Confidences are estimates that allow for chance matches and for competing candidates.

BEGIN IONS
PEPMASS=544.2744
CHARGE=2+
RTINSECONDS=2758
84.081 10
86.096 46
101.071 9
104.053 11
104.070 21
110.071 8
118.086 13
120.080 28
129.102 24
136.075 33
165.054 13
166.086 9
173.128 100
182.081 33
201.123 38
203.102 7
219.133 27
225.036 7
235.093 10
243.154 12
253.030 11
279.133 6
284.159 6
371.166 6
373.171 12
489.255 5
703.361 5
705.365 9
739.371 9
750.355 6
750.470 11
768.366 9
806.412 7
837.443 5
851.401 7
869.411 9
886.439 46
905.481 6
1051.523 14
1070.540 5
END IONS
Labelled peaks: 118.086 is y_1, 120.080 is immonium F, 136.075 is immonium Y, 201.123 is y_2-H2O, 219.133 is y_2, 750.355 is b_6-H2O, 768.366 is b_6, 851.401 is b_7-H2O, 869.411 is b_7
Best match: YAREFTTTV [probable]
PTMs: none | Molecular formula: C49H74N12O16 | Calculated monoisotopic mass: 1086.5346 Da | Precursor error: -0.3 ppm | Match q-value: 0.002 | Protein match: Alanyl-tRNA editing protein Aarsd1 (AARSD1, Q9BTE6) | Position in protein: 10-18 | Precursor neutral mass: 1086.534 Da

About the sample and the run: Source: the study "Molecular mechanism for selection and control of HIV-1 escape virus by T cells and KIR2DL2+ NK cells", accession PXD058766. The study covers Homo sapiens and Human immunodeficiency virus 1. Recorded for this sample: strain: CD4.221-C*12:02; material: B lymphoblastoid cells; treatment: HIV-1 NL4-3 infection; genotype: virus wild type; time: 3 days post infection; extract: HLA class I peptides (W6/32 immunoprecipitation); fraction: even fraction pool. A protease was not used on the sample before the peptides were measured. Data were collected on Q Exactive HF.